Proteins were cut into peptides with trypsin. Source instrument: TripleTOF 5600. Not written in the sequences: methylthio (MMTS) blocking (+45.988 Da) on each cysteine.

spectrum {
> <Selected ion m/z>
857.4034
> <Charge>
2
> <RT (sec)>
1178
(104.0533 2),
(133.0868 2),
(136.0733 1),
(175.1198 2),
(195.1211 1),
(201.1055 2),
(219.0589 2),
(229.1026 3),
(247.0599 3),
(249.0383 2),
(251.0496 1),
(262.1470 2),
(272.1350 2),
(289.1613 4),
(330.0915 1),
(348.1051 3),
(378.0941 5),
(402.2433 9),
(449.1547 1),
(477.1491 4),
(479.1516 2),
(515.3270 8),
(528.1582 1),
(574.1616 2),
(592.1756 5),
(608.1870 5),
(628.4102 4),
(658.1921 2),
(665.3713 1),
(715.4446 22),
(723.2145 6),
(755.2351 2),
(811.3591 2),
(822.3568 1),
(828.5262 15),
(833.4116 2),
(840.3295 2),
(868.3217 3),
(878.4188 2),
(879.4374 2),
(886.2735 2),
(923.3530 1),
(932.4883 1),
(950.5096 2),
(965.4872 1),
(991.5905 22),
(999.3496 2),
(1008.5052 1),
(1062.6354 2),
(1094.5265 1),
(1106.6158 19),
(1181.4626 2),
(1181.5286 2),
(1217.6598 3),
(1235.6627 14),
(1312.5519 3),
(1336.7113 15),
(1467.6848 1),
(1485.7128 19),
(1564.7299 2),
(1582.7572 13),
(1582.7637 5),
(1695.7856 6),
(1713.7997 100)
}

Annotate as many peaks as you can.
175.12 y1, 289.16 y2, 402.24 y3, 515.33 y4, 628.41 y5, 715.44 y6, 828.53 y7, 991.59 y8, 1106.62 y9, 1235.66 y10, 1336.71 y11, 1485.71 y12, 1582.76 y13, 229.10 b2, 378.09 b3, 479.15 b4, 608.19 b5, 723.21 b6, 886.27 b7, 999.35 b8, 1312.55 b11, 272.14 y2-NH3, 1217.66 y10-H2O, 1467.68 y12-H2O, 1564.73 y13-H2O, 1181.46 b10-H2O, 201.11 a2, 1713.80 prec, 251.05 int. CT, 330.09 int. PCT-H2O, 348.11 int. PCT, 477.15 int. PCTE, 592.18 int. PCTED, 755.24 int. PCTEDY, 104.05 Imm-M, 136.07 Imm-Y

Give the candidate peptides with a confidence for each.
1) MPCTEDYLSLILNR (very strong, 99%)

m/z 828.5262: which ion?
The peak at m/z 828.5262 comes from y7, that is, the last 7 residues (LSLILNR), charge 1+.

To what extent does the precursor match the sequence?
m/z (calc) = 857.4041; error = -0.8 ppm.

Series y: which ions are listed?
y1, y2, y3, y4, y5, y6, y7, y8, y9, y10, y11, y12 and y13.